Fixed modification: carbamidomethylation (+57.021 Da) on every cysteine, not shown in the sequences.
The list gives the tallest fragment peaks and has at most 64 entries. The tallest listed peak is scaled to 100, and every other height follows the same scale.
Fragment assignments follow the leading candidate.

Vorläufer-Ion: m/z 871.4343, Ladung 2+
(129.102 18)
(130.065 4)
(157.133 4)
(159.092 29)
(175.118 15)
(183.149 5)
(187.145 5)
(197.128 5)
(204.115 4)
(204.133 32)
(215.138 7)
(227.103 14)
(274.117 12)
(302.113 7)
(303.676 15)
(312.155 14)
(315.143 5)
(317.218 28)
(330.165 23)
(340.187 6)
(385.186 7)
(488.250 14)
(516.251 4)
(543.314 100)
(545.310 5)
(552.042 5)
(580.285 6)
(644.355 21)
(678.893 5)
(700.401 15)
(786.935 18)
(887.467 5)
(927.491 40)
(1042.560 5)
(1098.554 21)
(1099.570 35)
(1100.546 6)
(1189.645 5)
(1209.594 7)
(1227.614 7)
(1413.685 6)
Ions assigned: 204.133 = y2, 317.218 = y3, 543.314 = y5, 644.355 = y6, 927.491 = y8, 1098.554 = y10, 215.138 = b2, 330.165 = b3, 516.251 = b4, 129.102 = y1-H2O, 1209.594 = y11-NH3, 197.128 = b2-H2O, 312.155 = b3-H2O, 187.145 = a2, 488.250 = a4, 227.103 = PE internal, 274.117 = DW-CO internal, 302.113 = DW internal, 315.143 = WQ internal, 340.187 = PEI internal, 385.186 = PWT internal, 159.092 = immonium W
Likeliest peptide: LTDWQGNPWTPEIGK
Chance of being right: 0.99
Molecular formula: C80H116N20O24
Explained intensity: 71%
Cleavages seen: 9 of 14
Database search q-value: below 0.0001
Observed mass: 1740.854 Da
Stretches of unproven order: L1-T2, G6-N7, P8-W9, P11-E12, G14-K15

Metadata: The sample derives from Burkholderia sp. H5.7(2011). Sample conditions: strain: SRS-46; genome: SAMN08567954; material: cells; treatment: uranyl nitrate; dose: 1000 µM uranium; time: 1 day; medium: 4 M medium with 0.04% yeast extract. Enzymatic digestion was performed using trypsin. MS/MS acquired on Q Exactive.